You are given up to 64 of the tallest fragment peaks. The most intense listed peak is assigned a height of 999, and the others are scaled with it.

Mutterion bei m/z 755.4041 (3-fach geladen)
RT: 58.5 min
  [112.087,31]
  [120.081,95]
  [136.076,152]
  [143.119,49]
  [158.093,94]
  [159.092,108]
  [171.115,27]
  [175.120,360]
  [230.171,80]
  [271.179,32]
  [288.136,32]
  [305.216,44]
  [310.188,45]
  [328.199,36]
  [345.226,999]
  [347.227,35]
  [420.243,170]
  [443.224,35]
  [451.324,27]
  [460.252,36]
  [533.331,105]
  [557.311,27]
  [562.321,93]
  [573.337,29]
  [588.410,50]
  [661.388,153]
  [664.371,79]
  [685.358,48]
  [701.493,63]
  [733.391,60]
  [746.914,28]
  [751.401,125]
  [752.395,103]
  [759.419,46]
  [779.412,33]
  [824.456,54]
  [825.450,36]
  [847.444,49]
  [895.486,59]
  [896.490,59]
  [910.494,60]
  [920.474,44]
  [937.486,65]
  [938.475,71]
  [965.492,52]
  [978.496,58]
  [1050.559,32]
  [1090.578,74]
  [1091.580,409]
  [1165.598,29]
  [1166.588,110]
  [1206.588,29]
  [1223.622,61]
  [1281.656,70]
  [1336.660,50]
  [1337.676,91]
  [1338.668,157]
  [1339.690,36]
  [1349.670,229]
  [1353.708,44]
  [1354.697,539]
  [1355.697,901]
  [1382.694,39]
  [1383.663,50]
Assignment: [TMTpro]-AADVYAFGTVWYELQAR (good, 90%)
Elemental formula: C100[13C]7H155N23[15N]2O29
Precursor error: +13.5 ppm
Share of listed intensity explained: 21%
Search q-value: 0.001
From protein: Kinase suppressor of Ras 1 (Ksr1, Q61097)
Precursor neutral mass: 2263.190 Da
Order taken from the database: A1-D3, F7-G8, T9-V10, Y12-A16
Peak labels:
112.087 Imm-R-NH3
120.081 Imm-F
136.076 Imm-Y
158.093 y(1)-NH3
159.092 Imm-W
175.120 y(1)
305.216 cleaved tag
562.321 b(3)
661.388 b(4)
685.358 y(11)²⁺
779.412 y(6)
824.456 b(5)
895.486 b(6)
896.490 b(6) iso1
965.492 y(7)
1165.598 y(9)

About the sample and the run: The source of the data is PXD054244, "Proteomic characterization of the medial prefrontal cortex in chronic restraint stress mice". The sample derives from Mus musculus. Sample conditions: material: medial prefrontal cortex. Proteins were cut into peptides with trypsin. The mass spectrometer used for acquisition was Orbitrap Fusion Lumos.